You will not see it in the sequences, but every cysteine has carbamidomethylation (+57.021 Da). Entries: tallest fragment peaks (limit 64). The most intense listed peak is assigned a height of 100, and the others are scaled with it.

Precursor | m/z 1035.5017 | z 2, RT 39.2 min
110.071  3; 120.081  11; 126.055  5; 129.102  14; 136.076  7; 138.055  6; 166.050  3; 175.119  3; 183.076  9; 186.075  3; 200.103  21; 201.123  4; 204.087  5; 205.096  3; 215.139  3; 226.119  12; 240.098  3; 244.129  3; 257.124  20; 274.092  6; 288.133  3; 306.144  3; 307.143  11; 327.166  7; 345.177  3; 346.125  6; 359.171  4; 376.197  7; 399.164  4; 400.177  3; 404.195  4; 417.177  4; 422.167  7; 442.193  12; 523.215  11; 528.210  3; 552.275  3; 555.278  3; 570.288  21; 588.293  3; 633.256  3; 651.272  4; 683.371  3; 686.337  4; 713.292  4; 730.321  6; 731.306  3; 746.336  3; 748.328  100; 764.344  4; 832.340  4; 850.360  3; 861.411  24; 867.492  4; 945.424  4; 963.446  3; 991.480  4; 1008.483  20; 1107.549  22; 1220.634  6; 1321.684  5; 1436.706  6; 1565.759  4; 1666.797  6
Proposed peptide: AQGFTEDTIVFLPQTDKC [99%]
Modified residues: only the fixed ones
Chemical formula: C91H140N22O31S
Calculated monoisotopic mass: 2068.9776 Da
Explained intensity: 78%
Bonds covered: 15 of 17
Order not shown by the fragments: A1-Q2, K17-C18
Interpreted peaks: imm(F) (120.081) | b2-NH3 (183.076) | b2 (200.103) | int GF (205.096) | int TI (215.139) | int PQ (226.119) | b3-NH3 (240.098) | int DK (244.129) | b3 (257.124) | int GFT-H2O (288.133) | int GFT (306.144) | y2 (307.143) | int PQT (327.166) | int TDK (345.177) | int TED (346.125) | a4 (376.197) | b4 (404.195) | y3 (422.167) | int PQTD (442.193) | y4 (523.215) | int PQTDK (570.288) | y5 (651.272) | y6-H2O (730.321) | b7-H2O (731.306) | y6 (748.328) | b8-H2O (832.340) | b8 (850.360) | y7 (861.411) | b9-H2O (945.424) | b9 (963.446) | y8 (1008.483) | y9 (1107.549) | y10 (1220.634) | y11 (1321.684) | y12 (1436.706) | y13 (1565.759) | y14 (1666.797)

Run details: Sample source (organism): Homo sapiens. Conditions of this sample: material: urine; clinical group: healthy; extract: protein fraction (ultrafiltration retentate, digested); fraction: fraction 3-5; method: LC-MS/MS, Q Exactive. Fragmentation | HCD.